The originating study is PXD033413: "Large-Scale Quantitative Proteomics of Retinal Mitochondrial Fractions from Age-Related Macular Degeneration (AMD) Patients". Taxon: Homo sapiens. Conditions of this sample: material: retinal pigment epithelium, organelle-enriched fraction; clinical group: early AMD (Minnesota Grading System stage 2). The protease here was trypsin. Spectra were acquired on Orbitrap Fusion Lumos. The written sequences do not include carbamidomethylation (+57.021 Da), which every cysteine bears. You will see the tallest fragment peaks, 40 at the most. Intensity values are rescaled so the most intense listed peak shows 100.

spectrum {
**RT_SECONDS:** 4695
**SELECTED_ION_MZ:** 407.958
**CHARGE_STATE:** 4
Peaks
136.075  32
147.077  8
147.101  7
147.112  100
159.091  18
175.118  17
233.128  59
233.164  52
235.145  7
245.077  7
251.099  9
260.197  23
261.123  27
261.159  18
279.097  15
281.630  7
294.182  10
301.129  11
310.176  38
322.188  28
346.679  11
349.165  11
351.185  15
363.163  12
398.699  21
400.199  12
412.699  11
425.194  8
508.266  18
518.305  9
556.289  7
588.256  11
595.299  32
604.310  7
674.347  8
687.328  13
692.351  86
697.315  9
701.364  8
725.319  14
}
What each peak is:
m/z 175.118: y1
m/z 322.188: y2
m/z 508.266: y3
m/z 595.299: y4
m/z 692.351: y5
m/z 346.679: y5++
m/z 400.199: b3
m/z 556.289: b5
m/z 687.328: b6
m/z 412.699: b7++
m/z 674.347: y5-H2O
m/z 235.145: a2
m/z 425.194: int(HVGM)
m/z 136.075: imm Y
m/z 159.091: imm W
Top hit: VYHVGMHIPSWFR - very strong, 99%
Backbone bonds with an ion: 9 of 12 | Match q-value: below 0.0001 | Protein match: Membrane-associated phosphatidylinositol transfer protein 2 (PITPNM2, Q9BZ72) | Protein positions: 62-74 | Protein's organism: Homo sapiens | Neutral mass: 1627.803 Da | Order taken from the database: V1-H3, V4-G5